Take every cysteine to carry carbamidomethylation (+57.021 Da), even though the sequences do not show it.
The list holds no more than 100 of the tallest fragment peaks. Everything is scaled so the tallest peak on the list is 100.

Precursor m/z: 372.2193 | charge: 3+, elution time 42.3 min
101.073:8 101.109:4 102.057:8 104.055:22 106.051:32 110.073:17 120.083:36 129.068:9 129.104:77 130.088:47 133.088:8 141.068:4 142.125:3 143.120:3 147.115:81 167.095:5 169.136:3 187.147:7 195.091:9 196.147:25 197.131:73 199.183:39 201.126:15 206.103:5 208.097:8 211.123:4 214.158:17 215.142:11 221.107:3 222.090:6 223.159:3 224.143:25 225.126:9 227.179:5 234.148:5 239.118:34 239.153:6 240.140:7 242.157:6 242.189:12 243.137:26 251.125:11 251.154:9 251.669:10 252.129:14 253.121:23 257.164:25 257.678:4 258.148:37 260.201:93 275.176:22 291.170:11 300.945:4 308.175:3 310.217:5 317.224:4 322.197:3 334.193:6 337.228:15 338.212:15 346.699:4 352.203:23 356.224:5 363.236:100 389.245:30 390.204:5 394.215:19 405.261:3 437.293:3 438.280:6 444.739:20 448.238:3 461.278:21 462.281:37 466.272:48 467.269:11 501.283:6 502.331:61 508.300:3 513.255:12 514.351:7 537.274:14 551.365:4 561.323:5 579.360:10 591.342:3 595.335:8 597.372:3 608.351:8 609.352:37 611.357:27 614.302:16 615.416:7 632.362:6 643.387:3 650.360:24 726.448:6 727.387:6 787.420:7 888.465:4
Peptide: LITHLFDQK
Assignment confidence: 99%
Modifications: none; Chemical formula: C52H83N13O14; Monoisotopic mass: 1113.6182 Da; Matched intensity: 34%; Backbone bonds with an ion: 8 of 8; Organism: Carnobacterium divergens; Precursor neutral mass: 1113.636 Da
Fragment annotation: 147.115 (y1), 129.104 (y1-H2O), 130.088 (y1-NH3), 199.183 (a2), 258.148 (y2-NH3), 120.083 (F immonium), 224.143 (b4-H2O++), 257.164 (y2-H2O), 650.360 (y5), 352.203 (int. ITH), 275.176 (y2), 444.739 (y7++), 394.215 (y6++), 110.073 (H immonium), 537.274 (y4), 513.255 (int. HLFD), 101.073 (Q immonium), 787.420 (y6), 501.283 (y8++), 334.193 (int. ITH-H2O), 227.179 (b2), 310.217 (b3-H2O), 390.204 (y3), 888.465 (y7), 101.109 (K immonium)

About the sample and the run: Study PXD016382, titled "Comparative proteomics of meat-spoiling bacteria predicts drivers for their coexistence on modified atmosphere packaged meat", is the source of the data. Recorded for this sample: material: bacterial cells; medium: meat simulation medium; time: exponential growth phase. The digest was prepared with trypsin. Fragment spectra were generated by HCD and measured on Q Exactive HF-X.